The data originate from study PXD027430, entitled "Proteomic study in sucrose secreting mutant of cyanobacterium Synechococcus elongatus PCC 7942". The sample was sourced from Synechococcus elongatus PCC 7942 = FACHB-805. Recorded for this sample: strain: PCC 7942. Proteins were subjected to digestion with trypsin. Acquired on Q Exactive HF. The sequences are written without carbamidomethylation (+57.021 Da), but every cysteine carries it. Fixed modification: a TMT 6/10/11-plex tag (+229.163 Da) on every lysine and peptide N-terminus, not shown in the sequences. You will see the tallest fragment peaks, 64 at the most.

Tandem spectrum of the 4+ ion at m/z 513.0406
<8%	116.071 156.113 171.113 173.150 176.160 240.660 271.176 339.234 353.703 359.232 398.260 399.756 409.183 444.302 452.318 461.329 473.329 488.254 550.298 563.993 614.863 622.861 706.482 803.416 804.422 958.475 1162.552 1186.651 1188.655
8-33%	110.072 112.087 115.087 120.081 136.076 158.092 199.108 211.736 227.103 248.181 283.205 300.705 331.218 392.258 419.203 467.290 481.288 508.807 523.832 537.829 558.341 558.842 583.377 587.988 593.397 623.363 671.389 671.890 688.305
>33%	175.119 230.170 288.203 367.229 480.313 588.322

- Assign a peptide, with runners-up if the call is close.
  - TLRPTYLPGDRFDLR, 0.99

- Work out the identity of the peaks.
    112.09 R-NH3 immonium
  120.08 F immonium
  136.08 Y immonium
  158.09 y1-NH3
  175.12 y1
  230.17 intact tag
  271.18 y2-NH3
  288.20 y2
  300.71 b3 2+
  331.22 b1
  353.70 y5 2+
  399.76 b5 2+
  419.20 internal DRF
  444.30 b2
  481.29 b6 2+
  488.25 y8 2+
  537.83 b7 2+
  550.30 y4
  583.38 b3-NH3
  587.99 b13 3+
  588.32 b13 3+ M+1
  614.86 b9 2+
  688.31 internal PGDRFD
  958.48 y8-NH3